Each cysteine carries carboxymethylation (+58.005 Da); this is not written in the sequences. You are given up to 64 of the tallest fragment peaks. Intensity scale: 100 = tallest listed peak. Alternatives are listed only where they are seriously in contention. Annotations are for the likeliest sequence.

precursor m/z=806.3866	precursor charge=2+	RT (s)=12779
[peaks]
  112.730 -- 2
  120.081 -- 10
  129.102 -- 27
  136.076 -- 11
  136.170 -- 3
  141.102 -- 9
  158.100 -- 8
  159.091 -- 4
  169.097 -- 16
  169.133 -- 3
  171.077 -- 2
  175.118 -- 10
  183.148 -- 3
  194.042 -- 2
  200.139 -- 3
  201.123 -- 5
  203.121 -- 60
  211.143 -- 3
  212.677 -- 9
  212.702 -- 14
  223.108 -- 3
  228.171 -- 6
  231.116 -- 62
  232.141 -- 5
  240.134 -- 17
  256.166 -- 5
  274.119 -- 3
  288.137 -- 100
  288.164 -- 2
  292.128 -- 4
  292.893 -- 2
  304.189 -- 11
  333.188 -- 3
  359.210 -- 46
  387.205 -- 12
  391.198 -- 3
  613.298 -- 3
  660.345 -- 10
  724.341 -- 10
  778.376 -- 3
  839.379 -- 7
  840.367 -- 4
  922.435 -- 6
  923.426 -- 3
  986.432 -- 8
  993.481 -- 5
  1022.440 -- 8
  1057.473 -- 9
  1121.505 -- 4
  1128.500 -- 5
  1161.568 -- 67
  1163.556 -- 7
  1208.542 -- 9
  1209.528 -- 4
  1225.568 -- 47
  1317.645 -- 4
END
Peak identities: 175.118 [y1 +R], 232.141 [y2 +G], 333.188 [y3 +T], 724.341 [y6 +MM(+15.99)L], 839.379 [y7 +D], 986.432 [y8 +F], 1057.473 [y9 +A], 1128.500 [y10 +A], 1225.568 [y11 +P], 613.298 [y11^2+], 231.116 [b2 +MV], 288.137 [b3 +G], 387.205 [b4 +V], 660.345 [y6-64], 993.481 [y9-64], 1161.568 [y11-64], 1208.542 [y11-17], 203.121 [a2], 359.210 [a4], 141.102 [internal PA-28], 169.097 [internal PA], 240.134 [internal PAA], 256.166 [internal VGV], 120.081 [immonium F]
Putative peptide: MVGVPAAFDMM(+15.99)LTGR [weak, 50%]; else MVGVPAAFDM(+15.99)MLTGR [weak, 45%]
Localization is not certain.

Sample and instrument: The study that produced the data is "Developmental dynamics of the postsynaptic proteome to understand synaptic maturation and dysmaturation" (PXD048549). Organisms in this study: Callithrix jacchus and Mus musculus. Sample conditions: health: normal; time: adult; extract: postsynaptic density fraction. Protease used: trypsin. Acquisition details: instrument Q Exactive HF-X, fragmentation HCD.